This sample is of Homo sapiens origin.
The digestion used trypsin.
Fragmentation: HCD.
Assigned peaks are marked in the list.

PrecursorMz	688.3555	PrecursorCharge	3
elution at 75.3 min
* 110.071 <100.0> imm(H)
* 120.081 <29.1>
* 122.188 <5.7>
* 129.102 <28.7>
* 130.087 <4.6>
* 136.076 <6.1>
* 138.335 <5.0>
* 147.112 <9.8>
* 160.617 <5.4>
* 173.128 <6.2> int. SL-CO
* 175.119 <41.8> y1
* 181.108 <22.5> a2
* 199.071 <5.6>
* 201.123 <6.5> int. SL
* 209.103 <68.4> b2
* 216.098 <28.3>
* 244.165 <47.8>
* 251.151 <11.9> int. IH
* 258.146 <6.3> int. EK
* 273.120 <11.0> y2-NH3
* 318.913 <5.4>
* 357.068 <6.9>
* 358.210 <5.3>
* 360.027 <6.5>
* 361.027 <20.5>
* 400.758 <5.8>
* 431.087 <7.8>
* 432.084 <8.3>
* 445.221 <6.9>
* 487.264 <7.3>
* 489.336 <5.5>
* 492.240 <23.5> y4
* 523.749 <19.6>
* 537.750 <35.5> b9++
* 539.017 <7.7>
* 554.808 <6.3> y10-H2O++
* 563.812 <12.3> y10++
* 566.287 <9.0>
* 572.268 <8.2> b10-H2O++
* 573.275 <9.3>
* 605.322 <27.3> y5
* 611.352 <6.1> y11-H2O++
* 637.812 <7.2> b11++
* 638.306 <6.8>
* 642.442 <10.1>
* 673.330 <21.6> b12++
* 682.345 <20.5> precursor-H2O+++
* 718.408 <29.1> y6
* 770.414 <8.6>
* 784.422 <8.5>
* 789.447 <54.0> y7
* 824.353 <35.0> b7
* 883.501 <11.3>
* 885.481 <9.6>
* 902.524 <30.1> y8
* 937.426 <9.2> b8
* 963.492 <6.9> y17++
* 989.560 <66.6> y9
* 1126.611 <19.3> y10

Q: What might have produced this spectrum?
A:
1. HANEKEDIHSLALLTTDR | 99%

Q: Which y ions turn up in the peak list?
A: y1, y4, y5, y6, y7, y8, y9, y10 and y17.